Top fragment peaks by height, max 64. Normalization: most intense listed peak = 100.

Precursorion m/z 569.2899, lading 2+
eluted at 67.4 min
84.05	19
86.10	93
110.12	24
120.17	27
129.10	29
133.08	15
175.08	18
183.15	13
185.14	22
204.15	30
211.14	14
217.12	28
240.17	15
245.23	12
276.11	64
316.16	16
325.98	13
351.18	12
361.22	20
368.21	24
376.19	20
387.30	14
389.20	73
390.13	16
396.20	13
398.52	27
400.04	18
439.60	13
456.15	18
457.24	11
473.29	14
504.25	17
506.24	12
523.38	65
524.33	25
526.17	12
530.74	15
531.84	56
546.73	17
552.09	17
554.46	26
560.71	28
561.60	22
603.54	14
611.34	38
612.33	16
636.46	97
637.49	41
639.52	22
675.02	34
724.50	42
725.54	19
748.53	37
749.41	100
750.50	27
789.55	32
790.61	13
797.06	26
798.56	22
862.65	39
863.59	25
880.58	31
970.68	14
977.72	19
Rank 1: C[Carbamidomethyl]DLLLFNSR, probability 99%
Theoretical neutral mass: 1136.5648 Da | Error: +0.4 ppm | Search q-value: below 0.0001 | Observed mass: 1136.565 Da | Order not shown by the fragments: N7-S8
Labelled peaks: {"86.10": "imm L/I", "120.17": "imm F", "133.08": "a1", "175.08": "y1", "245.23": "y2-NH3", "276.11": "b2", "361.22": "a3", "376.19": "y3", "389.20": "b3", "390.13": "b3 M+1", "523.38": "y4", "524.33": "y4 M+1", "636.46": "y5", "637.49": "y5 M+1", "749.41": "y6", "750.50": "y6 M+1", "862.65": "y7", "863.59": "y7 M+1", "977.72": "y8"}

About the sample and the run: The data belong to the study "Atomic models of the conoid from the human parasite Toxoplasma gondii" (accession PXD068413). Species: Toxoplasma gondii. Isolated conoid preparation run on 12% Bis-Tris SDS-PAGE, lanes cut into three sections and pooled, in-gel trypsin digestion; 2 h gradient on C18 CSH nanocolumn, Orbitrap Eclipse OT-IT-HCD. Digested with trypsin. The experiment used Orbitrap Eclipse as its mass spectrometer. Low-resolution MS/MS; allow 0.5 m/z on fragment masses.